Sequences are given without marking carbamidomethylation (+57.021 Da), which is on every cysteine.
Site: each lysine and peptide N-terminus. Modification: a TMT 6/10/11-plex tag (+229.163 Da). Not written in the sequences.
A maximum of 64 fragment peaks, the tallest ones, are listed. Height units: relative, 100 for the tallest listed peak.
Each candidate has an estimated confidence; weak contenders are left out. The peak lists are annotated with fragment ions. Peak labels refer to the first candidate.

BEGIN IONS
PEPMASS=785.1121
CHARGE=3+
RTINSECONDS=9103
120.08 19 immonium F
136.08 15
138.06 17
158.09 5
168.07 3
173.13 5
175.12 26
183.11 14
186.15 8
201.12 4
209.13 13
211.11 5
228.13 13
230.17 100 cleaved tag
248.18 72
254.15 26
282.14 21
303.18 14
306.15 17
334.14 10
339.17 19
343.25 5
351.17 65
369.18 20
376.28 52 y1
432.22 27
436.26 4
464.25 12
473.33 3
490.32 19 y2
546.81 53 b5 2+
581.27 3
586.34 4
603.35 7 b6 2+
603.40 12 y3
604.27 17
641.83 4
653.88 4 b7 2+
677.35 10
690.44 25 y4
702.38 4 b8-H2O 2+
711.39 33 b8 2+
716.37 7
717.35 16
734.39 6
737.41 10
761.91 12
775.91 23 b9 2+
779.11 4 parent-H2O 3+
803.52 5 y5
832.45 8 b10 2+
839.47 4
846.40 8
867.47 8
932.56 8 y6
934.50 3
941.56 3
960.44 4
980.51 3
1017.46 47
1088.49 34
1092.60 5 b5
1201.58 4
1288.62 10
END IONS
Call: FKNEDLTDELSLNK (confidence 0.99)
Formula: C96[13C]12H176N21[15N]3O33 | Monoisotopic mass: 2352.3145 Da | Intensity explained: 37% | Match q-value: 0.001 | Protein's organism: Homo sapiens | Residues the ladder does not order: F1-D5

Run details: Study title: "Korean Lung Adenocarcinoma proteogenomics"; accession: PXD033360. Sample origin: Homo sapiens. Sample details: material: lung tissue; clinical group: never-smoker lung adenocarcinoma without EGFR or ALK alteration; extract: tryptic peptides, high-pH reversed-phase fraction, global proteome; fraction: 22. The proteins were cleaved with trypsin. Fragmentation: HCD; instrument: Q Exactive.